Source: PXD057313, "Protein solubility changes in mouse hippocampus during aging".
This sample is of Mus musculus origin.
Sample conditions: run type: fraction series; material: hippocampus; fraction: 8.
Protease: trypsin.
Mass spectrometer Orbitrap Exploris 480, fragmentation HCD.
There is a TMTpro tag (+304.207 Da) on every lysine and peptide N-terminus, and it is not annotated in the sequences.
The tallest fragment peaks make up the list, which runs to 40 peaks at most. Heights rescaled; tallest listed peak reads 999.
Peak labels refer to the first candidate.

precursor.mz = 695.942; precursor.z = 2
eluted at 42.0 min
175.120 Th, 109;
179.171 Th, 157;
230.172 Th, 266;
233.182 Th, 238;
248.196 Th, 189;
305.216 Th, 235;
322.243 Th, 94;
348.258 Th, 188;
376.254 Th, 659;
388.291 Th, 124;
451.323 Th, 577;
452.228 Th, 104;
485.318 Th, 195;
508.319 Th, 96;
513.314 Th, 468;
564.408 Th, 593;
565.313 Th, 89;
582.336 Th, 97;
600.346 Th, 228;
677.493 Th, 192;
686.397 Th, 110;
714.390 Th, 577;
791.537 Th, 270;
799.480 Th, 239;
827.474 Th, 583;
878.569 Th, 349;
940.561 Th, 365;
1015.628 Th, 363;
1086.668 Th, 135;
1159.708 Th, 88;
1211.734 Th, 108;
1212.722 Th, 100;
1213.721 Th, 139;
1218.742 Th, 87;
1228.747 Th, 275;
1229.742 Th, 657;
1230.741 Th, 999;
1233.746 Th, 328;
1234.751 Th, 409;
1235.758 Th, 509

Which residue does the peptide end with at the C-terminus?
Lysine, K.

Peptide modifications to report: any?
No reportable modification.

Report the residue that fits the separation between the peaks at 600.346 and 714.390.
The interval measures 114.044 and matches asparagine (N), residue mass 114.043.

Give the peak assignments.
ion	m/z
y1	451.32
y2	564.41
y3	677.49
y4	791.54
y5	878.57
y6	1015.63
y6 2+	508.32
b1	376.25
b2	513.31
b3	600.35
b4	714.39
b5	827.47
b6	940.56
b3-H2O	582.34
a1	348.26
a2	485.32
a4	686.40
a5	799.48
internal HSNI	452.23
tag ion	305.22

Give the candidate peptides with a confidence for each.
AHSNILK (prob. 0.99)

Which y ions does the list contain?
y1, y2, y3, y4, y5 and y6.